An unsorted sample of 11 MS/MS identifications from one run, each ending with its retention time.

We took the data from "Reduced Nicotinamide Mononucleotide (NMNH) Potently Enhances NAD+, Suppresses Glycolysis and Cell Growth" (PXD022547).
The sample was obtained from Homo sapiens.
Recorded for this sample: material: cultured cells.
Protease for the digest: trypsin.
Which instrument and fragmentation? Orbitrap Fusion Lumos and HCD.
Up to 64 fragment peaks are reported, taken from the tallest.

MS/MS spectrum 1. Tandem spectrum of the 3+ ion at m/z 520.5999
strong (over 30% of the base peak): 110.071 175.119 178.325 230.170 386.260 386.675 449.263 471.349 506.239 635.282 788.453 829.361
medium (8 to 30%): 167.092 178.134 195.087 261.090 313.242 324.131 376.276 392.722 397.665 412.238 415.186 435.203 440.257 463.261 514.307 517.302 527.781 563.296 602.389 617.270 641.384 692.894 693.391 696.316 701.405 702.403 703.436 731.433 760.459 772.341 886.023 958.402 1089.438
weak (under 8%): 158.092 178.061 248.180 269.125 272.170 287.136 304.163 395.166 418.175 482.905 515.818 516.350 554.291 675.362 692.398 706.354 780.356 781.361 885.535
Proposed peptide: LK[TMT6plex]MEGHEAMER (0.99)
Peak assignments: 175.119 y(1) | 304.163 y(2) | 435.203 y(3) | 506.239 y(4) | 635.282 y(5) | 772.341 y(6) | 386.675 y(6)^2 | 829.361 y(7) | 415.186 y(7)^2 | 958.402 y(8) | 1089.438 y(9) | 482.905 y(10)^3 | 471.349 b(2) | 602.389 b(3) | 731.433 b(4) | 788.453 b(5) | 463.261 b(6)^2 | 527.781 b(7)^2 | 563.296 b(8)^2 | 158.092 y(1)-NH3 | 287.136 y(2)-NH3 | 418.175 y(3)-NH3 | 617.270 y(5)-H2O | 554.291 b(8)-H2O^2 | 703.436 a(4) | 760.459 a(5) | 167.092 int(GH-CO) | 195.087 int(GH) | 261.090 int(ME) | 324.131 int(EGH) | 395.166 int(GHEA) | 110.071 H immonium | 230.170 whole tag
Recorded at 21.2 min

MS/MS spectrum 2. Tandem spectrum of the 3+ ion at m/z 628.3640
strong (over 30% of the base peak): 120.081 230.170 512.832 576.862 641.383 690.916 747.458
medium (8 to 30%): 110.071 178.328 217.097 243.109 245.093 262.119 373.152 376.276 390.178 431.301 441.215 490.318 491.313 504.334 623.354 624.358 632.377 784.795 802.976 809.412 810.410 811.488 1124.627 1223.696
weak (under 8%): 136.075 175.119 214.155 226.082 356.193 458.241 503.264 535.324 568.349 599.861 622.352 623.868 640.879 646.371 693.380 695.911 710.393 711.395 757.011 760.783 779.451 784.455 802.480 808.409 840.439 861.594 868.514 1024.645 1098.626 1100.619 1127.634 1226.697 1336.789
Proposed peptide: FNQLVEQYK[TMT6plex]QK[TMT6plex] (0.99)
Peak assignments: 376.276 y(1) | 504.334 y(2) | 861.594 y(3) | 431.301 y(3)^2 | 512.832 y(4)^2 | 576.862 y(5)^2 | 641.383 y(6)^2 | 690.916 y(7)^2 | 747.458 y(8)^2 | 811.488 y(9)^2 | 868.514 y(10)^2 | 262.119 b(2) | 390.178 b(3) | 503.264 b(4) | 568.349 y(5)-NH3^2 | 632.377 y(6)-H2O^2 | 802.480 y(9)-H2O^2 | 802.976 y(9)-NH3^2 | 245.093 b(2)-NH3 | 373.152 b(3)-NH3 | 243.109 int(NQ) | 356.193 int(NQL) | 120.081 F immonium | 136.075 Y immonium | 230.170 whole tag
Recorded at 41.2 min

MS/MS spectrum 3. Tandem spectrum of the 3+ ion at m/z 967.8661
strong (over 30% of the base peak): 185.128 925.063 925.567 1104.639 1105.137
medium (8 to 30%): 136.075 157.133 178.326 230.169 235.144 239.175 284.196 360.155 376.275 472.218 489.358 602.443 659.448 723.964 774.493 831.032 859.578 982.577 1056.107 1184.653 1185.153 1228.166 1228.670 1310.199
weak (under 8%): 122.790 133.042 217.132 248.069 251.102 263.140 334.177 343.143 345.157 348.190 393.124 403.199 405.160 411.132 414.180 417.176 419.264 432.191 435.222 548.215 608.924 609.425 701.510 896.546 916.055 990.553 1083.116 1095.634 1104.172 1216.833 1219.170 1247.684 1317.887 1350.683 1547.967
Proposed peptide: IAVYSC[Carbamidomethyl]PFDGMITETK[TMT6plex]GTVLIK[TMT6plex] (0.99)
Peak assignments: 376.275 y(1) | 489.358 y(2) | 602.443 y(3) | 701.510 y(4) | 859.578 y(6) | 1216.833 y(7) | 608.924 y(7)^2 | 1317.887 y(8) | 659.448 y(8)^2 | 723.964 y(9)^2 | 1547.967 y(10) | 774.493 y(10)^2 | 831.032 y(11)^2 | 896.546 y(12)^2 | 925.063 y(13)^2 | 982.577 y(14)^2 | 1056.107 y(15)^2 | 1104.639 y(16)^2 | 1184.653 y(17)^2 | 1228.166 y(18)^2 | 185.128 b(2) | 284.196 b(3) | 916.055 y(13)-H2O^2 | 1095.634 y(16)-H2O^2 | 1219.170 y(18)-H2O^2 | 157.133 a(2) | 235.144 int(VY-CO) | 248.069 int(SC[Carbamidomethyl]) | 251.102 int(YS) | 263.140 int(VY) | 334.177 int(AVY) | 360.155 int(PFD) | 393.124 int(YSC[Carbamidomethyl]-H2O) | 403.199 int(GMIT) | 405.160 int(C[Carbamidomethyl]PF) | 411.132 int(YSC[Carbamidomethyl]) | 417.176 int(PFDG) | 548.215 int(PFDGM) | 133.042 C(cam) immonium | 136.075 Y immonium | 230.169 whole tag | 609.425 y(7)^2 13C | 925.567 y(13)^2 13C | 1105.137 y(16)^2 13C | 1185.153 y(17)^2 13C | 1228.670 y(18)^2 13C
Recorded at 82.9 min

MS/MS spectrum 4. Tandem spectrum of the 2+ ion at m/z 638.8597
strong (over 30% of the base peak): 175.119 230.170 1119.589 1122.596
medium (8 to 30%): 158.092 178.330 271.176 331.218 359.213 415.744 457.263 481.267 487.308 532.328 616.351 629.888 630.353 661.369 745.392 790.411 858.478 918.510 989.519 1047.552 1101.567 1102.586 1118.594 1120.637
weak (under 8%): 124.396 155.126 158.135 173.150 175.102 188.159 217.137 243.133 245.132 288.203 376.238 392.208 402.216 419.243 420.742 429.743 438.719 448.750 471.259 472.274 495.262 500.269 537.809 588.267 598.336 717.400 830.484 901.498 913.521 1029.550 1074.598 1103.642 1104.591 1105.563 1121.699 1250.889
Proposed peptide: EK[TMT6plex]EELMLR (0.99)
Peak assignments: 175.119 y(1) | 288.203 y(2) | 419.243 y(3) | 532.328 y(4) | 661.369 y(5) | 790.411 y(6) | 487.308 b(2) | 616.351 b(3) | 745.392 b(4) | 858.478 b(5) | 429.743 b(5)^2 | 989.519 b(6) | 495.262 b(6)^2 | 158.092 y(1)-NH3 | 271.176 y(2)-NH3 | 402.216 y(3)-NH3 | 598.336 b(3)-H2O | 717.400 a(4) | 830.484 a(5) | 230.170 whole tag
Recorded at 30.1 min

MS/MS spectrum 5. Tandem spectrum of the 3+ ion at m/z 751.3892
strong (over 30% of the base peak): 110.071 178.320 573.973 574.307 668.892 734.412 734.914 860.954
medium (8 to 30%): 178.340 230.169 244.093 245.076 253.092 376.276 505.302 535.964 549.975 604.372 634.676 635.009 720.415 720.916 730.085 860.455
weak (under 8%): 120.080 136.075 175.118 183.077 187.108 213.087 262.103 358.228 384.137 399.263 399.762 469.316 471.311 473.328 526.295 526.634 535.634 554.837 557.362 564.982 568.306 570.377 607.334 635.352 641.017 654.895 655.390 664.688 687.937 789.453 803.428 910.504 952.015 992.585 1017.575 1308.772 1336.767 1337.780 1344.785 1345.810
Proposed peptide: [TMT6plex]-QLVARPDVVEMHDVTAQD (0.99)
Peak assignments: 262.103 y(2) | 358.228 b(1) | 471.311 b(2) | 570.377 b(3) | 399.263 b(5)^2 | 505.302 b(7)^2 | 554.837 b(8)^2 | 604.372 b(9)^2 | 1336.767 b(10) | 668.892 b(10)^2 | 734.412 b(11)^2 | 860.455 b(13)^2 | 244.093 y(2)-H2O | 245.076 y(2)-NH3 | 110.071 H immonium | 230.169 whole tag | 734.914 b(11)^2 13C | 860.954 b(13)^2 13C
Recorded at 54.0 min

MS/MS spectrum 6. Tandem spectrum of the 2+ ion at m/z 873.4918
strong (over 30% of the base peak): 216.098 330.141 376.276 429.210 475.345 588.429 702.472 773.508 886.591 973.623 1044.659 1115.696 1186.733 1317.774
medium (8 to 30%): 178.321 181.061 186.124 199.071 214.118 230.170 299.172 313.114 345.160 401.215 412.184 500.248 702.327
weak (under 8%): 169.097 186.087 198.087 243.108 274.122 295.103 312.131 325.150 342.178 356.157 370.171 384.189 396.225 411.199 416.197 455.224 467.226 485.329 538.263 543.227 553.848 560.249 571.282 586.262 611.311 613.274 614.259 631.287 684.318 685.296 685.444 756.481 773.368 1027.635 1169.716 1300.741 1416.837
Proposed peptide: SQNVMAAASIANIVK[TMT6plex] (0.99)
Peak assignments: 376.276 y(1) | 475.345 y(2) | 588.429 y(3) | 702.472 y(4) | 773.508 y(5) | 886.591 y(6) | 973.623 y(7) | 1044.659 y(8) | 1115.696 y(9) | 1186.733 y(10) | 1317.774 y(11) | 1416.837 y(12) | 216.098 b(2) | 330.141 b(3) | 429.210 b(4) | 560.249 b(5) | 631.287 b(6) | 702.327 b(7) | 773.368 b(8) | 685.444 y(4)-NH3 | 756.481 y(5)-NH3 | 1027.635 y(8)-NH3 | 1169.716 y(10)-NH3 | 1300.741 y(11)-NH3 | 198.087 b(2)-H2O | 199.071 b(2)-NH3 | 312.131 b(3)-H2O | 313.114 b(3)-NH3 | 411.199 b(4)-H2O | 412.184 b(4)-NH3 | 543.227 b(5)-NH3 | 613.274 b(6)-H2O | 614.259 b(6)-NH3 | 684.318 b(7)-H2O | 685.296 b(7)-NH3 | 401.215 a(4) | 186.087 int(AN) | 186.124 int(NV-CO) | 214.118 int(NV) | 243.108 int(QN) | 274.122 int(MAA) | 299.172 int(IAN) | 342.178 int(QNV) | 345.160 int(NVM) | 416.197 int(NVMA) | 230.170 whole tag
Recorded at 65.2 min

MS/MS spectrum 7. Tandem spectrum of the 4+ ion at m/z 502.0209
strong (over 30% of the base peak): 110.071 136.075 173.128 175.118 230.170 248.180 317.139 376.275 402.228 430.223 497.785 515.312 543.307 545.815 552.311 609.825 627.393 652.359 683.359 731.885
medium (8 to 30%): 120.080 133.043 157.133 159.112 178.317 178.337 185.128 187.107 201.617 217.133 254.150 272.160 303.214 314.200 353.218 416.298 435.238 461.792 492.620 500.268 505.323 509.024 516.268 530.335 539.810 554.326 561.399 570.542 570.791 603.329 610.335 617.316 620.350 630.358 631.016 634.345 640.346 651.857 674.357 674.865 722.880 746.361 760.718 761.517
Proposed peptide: RC[Carbamidomethyl]ILPFDK[TMT6plex]ETGFHR (0.99)
Peak assignments: 175.118 y(1) | 516.268 y(4) | 617.316 y(5) | 746.361 y(6) | 552.311 y(7)^2 | 609.825 y(8)^2 | 683.359 y(9)^2 | 731.885 y(10)^2 | 317.139 b(2) | 430.223 b(3) | 543.307 b(4) | 272.160 b(4)^2 | 630.358 b(8)^2 | 674.357 y(9)-H2O^2 | 722.880 y(10)-H2O^2 | 402.228 a(3) | 515.312 a(4) | 110.071 H immonium | 120.080 F immonium | 133.043 C(cam) immonium | 230.170 whole tag | 674.865 y(9)-H2O^2 13C
Recorded at 38.7 min

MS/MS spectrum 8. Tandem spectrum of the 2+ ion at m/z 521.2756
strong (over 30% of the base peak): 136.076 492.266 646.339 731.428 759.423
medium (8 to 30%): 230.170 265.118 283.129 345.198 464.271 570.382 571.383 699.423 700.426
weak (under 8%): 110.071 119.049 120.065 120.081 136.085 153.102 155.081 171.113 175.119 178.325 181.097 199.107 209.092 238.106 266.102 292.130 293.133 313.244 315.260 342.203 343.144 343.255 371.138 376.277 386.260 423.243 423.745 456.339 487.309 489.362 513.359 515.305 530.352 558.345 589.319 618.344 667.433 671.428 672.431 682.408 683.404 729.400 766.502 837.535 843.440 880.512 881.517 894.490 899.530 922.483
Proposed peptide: [TMT6plex]-DFPGIYT (0.98)
Peak assignments: 120.065 y(1) | 283.129 y(2) | 345.198 b(1) | 492.266 b(2) | 589.319 b(3) | 646.339 b(4) | 759.423 b(5) | 922.483 b(6) | 265.118 y(2)-H2O | 464.271 a(2) | 618.344 a(4) | 731.428 a(5) | 894.490 a(6) | 155.081 int(PG) | 171.113 int(GI) | 120.081 F immonium | 136.076 Y immonium | 230.170 whole tag
Recorded at 71.1 min

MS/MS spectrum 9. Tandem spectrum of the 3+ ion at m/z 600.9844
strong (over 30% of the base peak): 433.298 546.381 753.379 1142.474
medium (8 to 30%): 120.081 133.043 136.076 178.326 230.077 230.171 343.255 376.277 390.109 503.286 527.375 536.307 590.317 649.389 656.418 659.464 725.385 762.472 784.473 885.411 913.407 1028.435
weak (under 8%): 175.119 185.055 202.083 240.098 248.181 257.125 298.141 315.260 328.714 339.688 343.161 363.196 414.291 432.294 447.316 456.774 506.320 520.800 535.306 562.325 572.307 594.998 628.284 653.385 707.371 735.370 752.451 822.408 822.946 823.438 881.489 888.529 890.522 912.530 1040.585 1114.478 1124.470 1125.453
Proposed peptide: [TMT6plex]-IC[Carbamidomethyl]SYC[Carbamidomethyl]N[Deamidated]NILGK[TMT6plex] (0.85); alternatively [TMT6plex]-IC[Carbamidomethyl]SYC[Carbamidomethyl]NN[Deamidated]ILGK[TMT6plex] (0.15)
Same sequence; the site is what is uncertain.
Peak assignments under the best match: 376.277 y(1) | 433.298 y(2) | 546.381 y(3) | 659.464 y(4) | 888.529 y(6) | 343.255 b(1) | 503.286 b(2) | 590.317 b(3) | 753.379 b(4) | 913.407 b(5) | 1028.435 b(6) | 1142.474 b(7) | 572.307 b(3)-H2O | 735.370 b(4)-H2O | 1124.470 b(7)-H2O | 1125.453 b(7)-NH3 | 315.260 a(1) | 562.325 a(3) | 725.385 a(4) | 885.411 a(5) | 1114.478 a(7) | 202.083 int(N[Deamidated]N-CO) | 230.077 int(N[Deamidated]N) | 343.161 int(N[Deamidated]NI) | 390.109 int(C[Carbamidomethyl]N[Deamidated]N) | 133.043 C(cam) immonium | 136.076 Y immonium | 230.171 whole tag
Recorded at 63.8 min

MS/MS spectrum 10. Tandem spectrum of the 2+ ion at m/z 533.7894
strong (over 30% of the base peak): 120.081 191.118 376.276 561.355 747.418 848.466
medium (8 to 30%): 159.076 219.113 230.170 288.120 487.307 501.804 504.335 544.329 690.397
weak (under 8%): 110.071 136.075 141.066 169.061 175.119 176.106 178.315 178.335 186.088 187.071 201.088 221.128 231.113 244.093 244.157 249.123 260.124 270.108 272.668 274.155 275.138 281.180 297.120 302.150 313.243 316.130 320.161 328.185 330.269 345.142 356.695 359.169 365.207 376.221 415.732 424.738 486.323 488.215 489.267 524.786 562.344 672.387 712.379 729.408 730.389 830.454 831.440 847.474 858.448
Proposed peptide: AFTGEGQK[TMT6plex] (0.99)
Peak assignments: 376.276 y(1) | 504.335 y(2) | 561.355 y(3) | 690.397 y(4) | 747.418 y(5) | 848.466 y(6) | 424.738 y(6)^2 | 219.113 b(2) | 320.161 b(3) | 486.323 y(2)-H2O | 487.307 y(2)-NH3 | 544.329 y(3)-NH3 | 672.387 y(4)-H2O | 729.408 y(5)-H2O | 730.389 y(5)-NH3 | 365.207 y(5)-H2O^2 | 830.454 y(6)-H2O | 831.440 y(6)-NH3 | 415.732 y(6)-H2O^2 | 489.267 y(7)-H2O^2 | 302.150 b(3)-H2O | 359.169 b(4)-H2O | 488.215 b(5)-H2O | 191.118 a(2) | 524.786 precursor-H2O^2 | 141.066 int(TG-H2O) | 159.076 int(TG) | 169.061 int(GE-H2O) | 186.088 int(GQ) | 187.071 int(GE) | 221.128 int(FT-CO) | 231.113 int(FT-H2O) | 244.093 int(GEG) | 249.123 int(FT) | 270.108 int(TGE-H2O) | 288.120 int(TGE) | 345.142 int(TGEG) | 120.081 F immonium | 230.170 whole tag
Recorded at 21.5 min

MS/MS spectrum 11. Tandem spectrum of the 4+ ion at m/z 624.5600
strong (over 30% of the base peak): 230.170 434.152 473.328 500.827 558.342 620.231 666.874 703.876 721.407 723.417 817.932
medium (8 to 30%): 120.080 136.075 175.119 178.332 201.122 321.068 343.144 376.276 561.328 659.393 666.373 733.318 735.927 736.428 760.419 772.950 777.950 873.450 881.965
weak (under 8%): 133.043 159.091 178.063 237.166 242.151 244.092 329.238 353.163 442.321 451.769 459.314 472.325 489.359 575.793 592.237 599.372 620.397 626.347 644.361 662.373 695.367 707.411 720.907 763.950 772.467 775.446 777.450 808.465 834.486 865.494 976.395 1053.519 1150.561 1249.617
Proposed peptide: C[Carbamidomethyl]C[Carbamidomethyl]LWIQDLC[Carbamidomethyl]MDLQNLK[TMT6plex]R (0.99)
Peak assignments: 175.119 y(1) | 500.827 y(6)^2 | 558.342 y(7)^2 | 703.876 y(9)^2 | 760.419 y(10)^2 | 817.932 y(11)^2 | 881.965 y(12)^2 | 321.068 b(2) | 434.152 b(3) | 620.231 b(4) | 733.318 b(5) | 976.395 b(7) | 695.367 y(9)-NH3^2 | 873.450 y(12)-NH3^2 | 133.043 a(1) | 592.237 a(4) | 159.091 W immonium | 230.170 whole tag
Recorded at 91.3 min